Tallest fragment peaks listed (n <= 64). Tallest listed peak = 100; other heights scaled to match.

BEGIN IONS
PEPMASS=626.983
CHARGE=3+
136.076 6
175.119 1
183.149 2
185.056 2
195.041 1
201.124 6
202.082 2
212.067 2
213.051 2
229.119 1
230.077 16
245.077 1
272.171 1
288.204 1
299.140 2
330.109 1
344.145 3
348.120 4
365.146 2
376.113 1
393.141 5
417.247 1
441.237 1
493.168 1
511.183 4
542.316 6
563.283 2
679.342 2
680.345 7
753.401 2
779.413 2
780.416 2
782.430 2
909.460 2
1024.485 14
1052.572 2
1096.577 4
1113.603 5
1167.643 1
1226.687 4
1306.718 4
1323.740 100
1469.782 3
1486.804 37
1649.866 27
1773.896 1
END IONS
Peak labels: y1 +R = 175.119, y2 +P = 272.171, y4 +RN = 542.316, y9 = 1113.603, y10 +I = 1226.687, y11 +P = 1323.740, y12 +Y = 1486.804, y13 +Y = 1649.866, b2 +DN = 230.077, b3 +Y = 393.141, y6-NH3 = 753.401, y9-NH3 = 1096.577, y11-NH3 = 1306.718, y12-NH3 = 1469.782, b2-H2O = 212.067, b2-NH3 = 213.051, b3-NH3 = 376.113, a2 = 202.082, a3 = 365.146, int. LD-CO = 201.124, int. LD = 229.119, int. PITE = 441.237, imm(Y) = 136.076
What it could be:
- DNYYPITEILDRNPR	0.99
Mods: none
Formula: C83H127N23O27
Matched intensity: 79%
Backbone bonds with an ion: 8 of 14
Measured neutral mass: 1877.927 Da

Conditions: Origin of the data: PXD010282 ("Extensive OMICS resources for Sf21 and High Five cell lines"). The study covers Spodoptera frugiperda and Trichoplusia ni. Recorded for this sample: strain: High Five; material: cells; extract: tryptic peptides, high pH reversed-phase prefractionated; method: MaxQuant Andromeda peak list, HCD FTMS. Digestion of the proteins employed trypsin. The peak lists were processed by MaxQuant, which moves fragments of known charge to their 1+ m/z.